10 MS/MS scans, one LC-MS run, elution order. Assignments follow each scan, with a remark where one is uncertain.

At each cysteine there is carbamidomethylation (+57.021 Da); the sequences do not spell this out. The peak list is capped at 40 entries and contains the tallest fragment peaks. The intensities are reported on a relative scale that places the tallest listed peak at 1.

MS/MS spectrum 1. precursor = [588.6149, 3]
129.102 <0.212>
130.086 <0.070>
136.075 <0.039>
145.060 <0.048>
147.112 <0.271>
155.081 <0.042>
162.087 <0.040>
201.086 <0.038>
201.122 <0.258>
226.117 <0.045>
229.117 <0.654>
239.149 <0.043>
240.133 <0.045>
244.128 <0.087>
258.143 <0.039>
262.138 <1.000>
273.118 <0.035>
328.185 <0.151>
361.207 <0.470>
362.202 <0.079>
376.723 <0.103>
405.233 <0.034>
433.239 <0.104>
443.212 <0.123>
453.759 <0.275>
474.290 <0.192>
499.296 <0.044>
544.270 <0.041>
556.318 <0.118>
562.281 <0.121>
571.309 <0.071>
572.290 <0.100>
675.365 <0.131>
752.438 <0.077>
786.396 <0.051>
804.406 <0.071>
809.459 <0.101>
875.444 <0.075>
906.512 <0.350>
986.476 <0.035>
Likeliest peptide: QKYEET(-h2o)QAELEASQK
Confidence in the match: 0.45
Next best: QKYE(-h2o)ETQAELEASQK (prob. 0.20); QKYEE(-h2o)TQAELEASQK (prob. 0.20)
From protein: Myosin-4 (Myh4, Q5SX39)
Observed mass: 1762.823 Da
Peak identities (top candidate):
ion	m/z
y1	147.112
y1-H2O	129.102
y6	675.365
internal AELE	443.212
y5	562.281
y4	433.239
y3	362.202
y8	875.444
y7	804.406
y1-NH3	130.086
y7-H2O	786.396
b2-NH3	240.133
b2-H2O	239.149
y5-H2O	544.270
y2-NH3	258.143
immonium Y	136.075
y9-NH3	986.476

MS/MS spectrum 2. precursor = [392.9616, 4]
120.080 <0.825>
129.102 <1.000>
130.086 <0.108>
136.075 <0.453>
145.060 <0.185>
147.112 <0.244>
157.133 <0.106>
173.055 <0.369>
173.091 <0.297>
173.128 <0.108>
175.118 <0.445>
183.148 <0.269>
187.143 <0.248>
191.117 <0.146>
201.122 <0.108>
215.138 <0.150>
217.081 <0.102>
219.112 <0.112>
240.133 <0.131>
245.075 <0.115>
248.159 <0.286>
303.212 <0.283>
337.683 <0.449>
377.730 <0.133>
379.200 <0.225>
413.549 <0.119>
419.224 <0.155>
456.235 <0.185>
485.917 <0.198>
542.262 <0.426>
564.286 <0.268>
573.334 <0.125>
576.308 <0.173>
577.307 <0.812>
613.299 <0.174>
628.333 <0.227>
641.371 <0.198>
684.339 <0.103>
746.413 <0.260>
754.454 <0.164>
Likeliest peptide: IAEKDEEID(-h2o)QLKR
Confidence in the match: 0.85
Elemental formula: C67H113N19O24
Precursor error: -2.1 ppm
Backbone bonds with an ion: 7 of 12
Observed mass: 1567.817 Da
Residues whose order the peaks leave open: A2-E3, D5-E7, D9-L11
Peak identities:
ion	m/z
y1	175.118
y2	303.212
y9 2+	564.286
y10 2+	628.333
y12 3+	485.917
y5	641.371
y6	754.454
y10 3+	419.224
y6 2+	377.730
a2	157.133
y11-NH3 2+	684.339

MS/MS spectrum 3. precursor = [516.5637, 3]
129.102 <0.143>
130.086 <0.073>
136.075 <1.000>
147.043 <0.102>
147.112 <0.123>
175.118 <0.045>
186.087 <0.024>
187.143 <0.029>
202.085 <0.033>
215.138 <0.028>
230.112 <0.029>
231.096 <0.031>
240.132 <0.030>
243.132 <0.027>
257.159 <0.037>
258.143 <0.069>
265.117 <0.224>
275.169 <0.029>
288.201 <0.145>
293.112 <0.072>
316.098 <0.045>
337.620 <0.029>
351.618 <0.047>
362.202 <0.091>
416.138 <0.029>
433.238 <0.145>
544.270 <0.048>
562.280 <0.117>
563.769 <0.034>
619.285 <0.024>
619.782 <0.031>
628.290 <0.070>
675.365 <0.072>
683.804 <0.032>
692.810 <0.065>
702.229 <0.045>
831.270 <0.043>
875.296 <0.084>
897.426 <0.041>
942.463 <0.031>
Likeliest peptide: YEETQAELEASQK + a sodium ion in place of a proton (+21.982 Da) (site open)
Confidence in the match: 0.90
From protein: Myosin-4 (Myh4, Q5SX39)
Observed mass: 1546.669 Da
Peak identities:
ion	m/z
immonium Y	136.075
a2	265.117
y4	433.238
y1-H2O	129.102
y1	147.112
y5	562.280
y3	362.202
y1-NH3	130.086
b2	293.112
y6	675.365
y11 2+	628.290
y2-NH3	258.143
y12 2+	692.810
y5-H2O	544.270
y8	897.426
y2-H2O	257.159
y10 2+	563.769
y12-H2O 2+	683.804
internal ET	231.096
y11-NH3 2+	619.782
y2	275.169
internal TQ	230.112
internal LE-CO	215.138
internal LE	243.132
y11-H2O 2+	619.285

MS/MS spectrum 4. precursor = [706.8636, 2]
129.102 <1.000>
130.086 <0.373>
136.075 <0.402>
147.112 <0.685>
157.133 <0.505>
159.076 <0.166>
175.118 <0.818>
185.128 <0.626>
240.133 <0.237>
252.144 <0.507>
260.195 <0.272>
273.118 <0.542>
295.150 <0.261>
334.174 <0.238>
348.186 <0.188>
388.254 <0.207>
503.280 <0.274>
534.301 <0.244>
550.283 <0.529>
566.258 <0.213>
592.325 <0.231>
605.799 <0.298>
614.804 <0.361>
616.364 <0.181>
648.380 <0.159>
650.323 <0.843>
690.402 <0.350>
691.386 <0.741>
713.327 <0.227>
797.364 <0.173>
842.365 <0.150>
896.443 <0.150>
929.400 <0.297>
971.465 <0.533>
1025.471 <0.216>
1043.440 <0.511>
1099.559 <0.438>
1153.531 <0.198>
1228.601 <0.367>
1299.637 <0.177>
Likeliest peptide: IAEKD(-h2o)EEIDQLK
Confidence in the match: 0.60
Next best: IAEKDE(-h2o)EIDQLK (prob. 0.15); IAEKDEE(-h2o)IDQLK (prob. 0.15)
Observed mass: 1411.713 Da
Peak identities (top candidate):
ion	m/z
y1-H2O	129.102
y11 2+	650.323
y1	147.112
b2	185.128
y8	971.465
y9 2+	550.283
a2	157.133
y9	1099.559
y1-NH3	130.086
y10	1228.601
y10 2+	614.804
y10-H2O 2+	605.799
y4	503.280
y2	260.195
b9	1025.471
y3	388.254
b10	1153.531
y5	616.364
y11	1299.637
b7	797.364

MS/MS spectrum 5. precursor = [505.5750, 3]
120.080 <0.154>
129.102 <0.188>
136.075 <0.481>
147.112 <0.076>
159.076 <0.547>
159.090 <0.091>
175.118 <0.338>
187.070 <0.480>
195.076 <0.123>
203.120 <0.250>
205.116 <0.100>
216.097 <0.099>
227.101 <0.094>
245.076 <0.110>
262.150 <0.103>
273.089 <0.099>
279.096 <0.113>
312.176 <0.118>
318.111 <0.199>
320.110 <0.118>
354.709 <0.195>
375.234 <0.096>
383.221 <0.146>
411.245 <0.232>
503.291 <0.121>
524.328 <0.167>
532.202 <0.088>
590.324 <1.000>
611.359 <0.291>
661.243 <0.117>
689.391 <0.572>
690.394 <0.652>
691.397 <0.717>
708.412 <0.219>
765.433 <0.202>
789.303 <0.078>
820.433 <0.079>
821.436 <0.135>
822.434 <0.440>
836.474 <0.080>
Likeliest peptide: QE(me)YDEAGPSIVHR
Confidence in the match: 0.40
Next best: QEYD(me)EAGPSIVHR (prob. 0.40); QEYDE(me)AGPSIVHR (prob. 0.05)
Observed mass: 1513.703 Da
Peak identities (top candidate):
ion	m/z
immonium Y	136.075
y1	175.118
y5	611.359
y3	411.245
y6	708.412
y7	765.433
y6 2+	354.709
y4	524.328
y7 2+	383.221
y2	312.176
b5-H2O	661.243
internal YD	279.096
internal DE	245.076
b4-H2O	532.202
y8	836.474
b7-H2O	789.303

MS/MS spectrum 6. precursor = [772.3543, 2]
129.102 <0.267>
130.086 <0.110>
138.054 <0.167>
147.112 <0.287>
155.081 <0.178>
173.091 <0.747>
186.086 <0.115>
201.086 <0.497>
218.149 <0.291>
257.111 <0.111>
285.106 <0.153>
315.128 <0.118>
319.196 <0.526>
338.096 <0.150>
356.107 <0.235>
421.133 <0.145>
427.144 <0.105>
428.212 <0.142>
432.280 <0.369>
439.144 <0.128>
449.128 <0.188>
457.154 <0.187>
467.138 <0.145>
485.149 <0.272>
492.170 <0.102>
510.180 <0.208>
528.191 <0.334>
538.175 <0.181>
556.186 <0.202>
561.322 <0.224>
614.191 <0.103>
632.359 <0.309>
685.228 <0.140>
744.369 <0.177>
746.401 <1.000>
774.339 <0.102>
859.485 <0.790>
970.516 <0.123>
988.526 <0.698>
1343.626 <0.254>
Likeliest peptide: AED(-h2o)EEEINAELTAK
Confidence in the match: 0.70
Next best: AEDE(-h2o)EEINAELTAK (prob. 0.15); AEDEE(-h2o)EINAELTAK (prob. 0.05)
Observed mass: 1542.694 Da
Peak identities (top candidate):
ion	m/z
y7	746.401
y8	859.485
a2	173.091
y9	988.526
y3	319.196
b2	201.086
y4	432.280
a5	528.191
y6	632.359
y2	218.149
y1	147.112
internal ED(-h2o)EE	485.149
y1-H2O	129.102
y12	1343.626
internal ED(-h2o)E	356.107
y5	561.322
b5	556.186
b5-H2O	538.175
internal ED(-h2o)E-H2O	338.096
internal EINA	428.212
b6	685.228
y9-H2O	970.516
internal NAE	315.128
internal NA	186.086
y1-NH3	130.086
b4	427.144

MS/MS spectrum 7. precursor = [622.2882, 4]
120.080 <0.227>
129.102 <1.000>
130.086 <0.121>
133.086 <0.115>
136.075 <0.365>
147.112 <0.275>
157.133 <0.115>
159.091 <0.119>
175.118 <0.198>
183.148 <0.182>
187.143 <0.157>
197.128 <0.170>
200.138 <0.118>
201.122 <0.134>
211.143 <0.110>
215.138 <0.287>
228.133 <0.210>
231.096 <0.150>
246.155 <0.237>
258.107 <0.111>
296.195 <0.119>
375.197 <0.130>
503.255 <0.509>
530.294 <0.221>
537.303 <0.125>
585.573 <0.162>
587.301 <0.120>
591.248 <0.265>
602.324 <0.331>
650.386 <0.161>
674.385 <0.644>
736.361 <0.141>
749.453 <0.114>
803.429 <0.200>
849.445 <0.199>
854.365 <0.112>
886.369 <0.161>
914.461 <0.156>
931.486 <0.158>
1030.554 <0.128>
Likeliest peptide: KLETDISQIQGEM(ox)EDIVQEAR plus a calcium ion in place of two protons (+37.947 Da), site not determined
Confidence in the match: 0.40
Observed mass: 2485.124 Da
Peak identities:
ion	m/z
y4	503.255
y5	602.324
y2	246.155
y1	175.118
b15 2+	886.369
b13-H2O 2+	736.361
y3	375.197
b5	587.301

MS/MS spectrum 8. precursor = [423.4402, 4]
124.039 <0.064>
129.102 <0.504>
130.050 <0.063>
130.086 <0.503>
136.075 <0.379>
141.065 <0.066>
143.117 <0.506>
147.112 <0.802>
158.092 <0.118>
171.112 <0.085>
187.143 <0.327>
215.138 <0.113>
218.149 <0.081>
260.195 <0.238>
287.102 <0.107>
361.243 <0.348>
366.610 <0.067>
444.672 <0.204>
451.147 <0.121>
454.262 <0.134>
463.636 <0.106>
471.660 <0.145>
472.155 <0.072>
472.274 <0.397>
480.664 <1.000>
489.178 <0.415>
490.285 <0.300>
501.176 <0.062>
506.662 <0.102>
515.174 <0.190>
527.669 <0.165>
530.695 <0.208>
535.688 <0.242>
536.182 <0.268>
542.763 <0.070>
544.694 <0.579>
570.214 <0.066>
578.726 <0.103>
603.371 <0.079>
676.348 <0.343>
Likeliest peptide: NAYEESLDQLETLK with a potassium ion in place of a proton (+37.956 Da); the site is not settled
Confidence in the match: 0.40
Observed mass: 1689.732 Da
Peak identities:
ion	m/z
y1	147.112
y1-H2O	129.102
y1-NH3	130.086
y4-H2O	472.274
immonium Y	136.075
y3	361.243
y4	490.285
y2	260.195
a2	158.092
y5	603.371
y9 2+	542.763

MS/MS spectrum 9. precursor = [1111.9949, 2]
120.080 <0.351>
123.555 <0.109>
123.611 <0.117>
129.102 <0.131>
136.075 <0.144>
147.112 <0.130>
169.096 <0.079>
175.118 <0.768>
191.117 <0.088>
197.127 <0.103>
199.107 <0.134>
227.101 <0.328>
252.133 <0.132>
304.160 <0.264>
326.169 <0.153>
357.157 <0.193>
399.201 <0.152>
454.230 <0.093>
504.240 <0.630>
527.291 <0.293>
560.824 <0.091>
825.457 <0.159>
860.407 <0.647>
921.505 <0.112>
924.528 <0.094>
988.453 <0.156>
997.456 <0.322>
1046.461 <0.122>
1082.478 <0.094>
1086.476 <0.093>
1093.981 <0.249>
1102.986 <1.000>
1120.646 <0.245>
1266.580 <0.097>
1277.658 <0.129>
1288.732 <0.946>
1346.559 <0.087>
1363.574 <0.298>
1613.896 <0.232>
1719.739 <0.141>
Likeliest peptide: unknown
Observed mass: 2221.975 Da

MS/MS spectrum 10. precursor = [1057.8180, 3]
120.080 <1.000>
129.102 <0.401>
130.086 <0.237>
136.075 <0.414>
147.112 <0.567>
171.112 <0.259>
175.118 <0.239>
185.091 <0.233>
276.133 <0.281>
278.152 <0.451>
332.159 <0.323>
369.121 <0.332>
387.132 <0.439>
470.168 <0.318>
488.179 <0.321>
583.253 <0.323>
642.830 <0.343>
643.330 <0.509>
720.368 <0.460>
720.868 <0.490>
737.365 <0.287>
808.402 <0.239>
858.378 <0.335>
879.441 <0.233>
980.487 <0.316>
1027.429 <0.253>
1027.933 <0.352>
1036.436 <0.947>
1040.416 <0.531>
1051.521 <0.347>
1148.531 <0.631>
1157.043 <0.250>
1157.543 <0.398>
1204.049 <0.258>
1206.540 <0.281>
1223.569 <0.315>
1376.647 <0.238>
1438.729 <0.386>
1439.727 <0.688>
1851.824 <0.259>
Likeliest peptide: CPETLFQPSFIGMESAGIHETTYN(-nh3)SIMK
Confidence in the match: 0.35
Observed mass: 3170.432 Da
Peak identities:
ion	m/z
immonium F	120.080
y21 2+	1148.531
y1	147.112
y2	278.152
b3	387.132
immonium Y	136.075
y1-H2O	129.102
b7-H2O	858.378
b3-H2O	369.121
b5-H2O	583.253
internal PSF	332.159
b4	488.179
b4-H2O	470.168
internal FQ	276.133
y10	1206.540
internal IG	171.112
y17	1851.824
y22-NH3 2+	1204.049
y12	1376.647
y1-NH3	130.086
internal PS	185.091

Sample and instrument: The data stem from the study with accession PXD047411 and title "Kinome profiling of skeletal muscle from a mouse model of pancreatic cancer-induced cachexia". Sample origin: Mus musculus. The protein sample was treated with trypsin for digestion. Which instrument and fragmentation? Q Exactive HF and HCD.